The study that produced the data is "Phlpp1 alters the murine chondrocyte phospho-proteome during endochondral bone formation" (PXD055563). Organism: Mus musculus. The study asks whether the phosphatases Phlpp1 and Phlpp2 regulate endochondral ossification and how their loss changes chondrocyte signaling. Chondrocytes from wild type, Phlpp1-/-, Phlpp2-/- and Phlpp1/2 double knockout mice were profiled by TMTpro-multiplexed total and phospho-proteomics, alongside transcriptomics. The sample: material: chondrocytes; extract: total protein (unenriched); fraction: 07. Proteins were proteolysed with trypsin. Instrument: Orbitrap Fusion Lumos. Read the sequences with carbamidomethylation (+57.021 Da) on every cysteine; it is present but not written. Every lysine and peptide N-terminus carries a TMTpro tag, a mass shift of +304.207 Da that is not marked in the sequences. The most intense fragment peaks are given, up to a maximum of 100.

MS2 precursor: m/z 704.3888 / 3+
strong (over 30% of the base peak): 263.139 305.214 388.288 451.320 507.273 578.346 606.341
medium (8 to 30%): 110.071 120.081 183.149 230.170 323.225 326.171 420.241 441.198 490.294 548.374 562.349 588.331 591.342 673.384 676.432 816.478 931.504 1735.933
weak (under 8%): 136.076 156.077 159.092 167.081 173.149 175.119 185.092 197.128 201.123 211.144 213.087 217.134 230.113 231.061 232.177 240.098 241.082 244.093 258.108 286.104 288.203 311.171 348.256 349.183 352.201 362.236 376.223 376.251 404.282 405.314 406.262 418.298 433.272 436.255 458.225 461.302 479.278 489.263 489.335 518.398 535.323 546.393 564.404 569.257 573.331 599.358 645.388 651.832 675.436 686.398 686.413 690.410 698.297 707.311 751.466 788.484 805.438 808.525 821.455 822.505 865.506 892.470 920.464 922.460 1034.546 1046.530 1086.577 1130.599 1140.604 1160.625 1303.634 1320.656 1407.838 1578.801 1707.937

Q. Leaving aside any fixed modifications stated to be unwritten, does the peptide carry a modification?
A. Nope.

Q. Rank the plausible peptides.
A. DSVPLDDQEKLPF
Confidence in the match: 99%

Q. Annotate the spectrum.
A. 263.139: y2, 376.223: y3, 808.525: y4, 420.241: b1, 507.273: b2, 606.341: b3, 816.478: b5, 931.504: b6, 1046.530: b7, 1303.634: b9, 1735.933: b10, 489.263: b2-H2O, 588.331: b3-H2O, 479.278: a2, 578.346: a3, 788.484: a5, 1707.937: a10, 326.171: int(PLD), 441.198: int(PLDD), 569.257: int(PLDDQ), 675.436: int(EKL), 690.410: int(QEK), 698.297: int(PLDDQE), 805.438: int(DQEK), 120.081: immonium F, 305.214: cleaved tag

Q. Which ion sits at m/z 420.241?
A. m/z 420.241: b1, the first residue (D), charge 1+.

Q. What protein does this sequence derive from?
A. GPI-anchor transamidase component PIGS (Pigs, Q6PD26), residues 72 to 84.

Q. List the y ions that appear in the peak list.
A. y2, y3 and y4.

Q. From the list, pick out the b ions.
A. b1, b2, b3, b5, b6, b7, b9 and b10.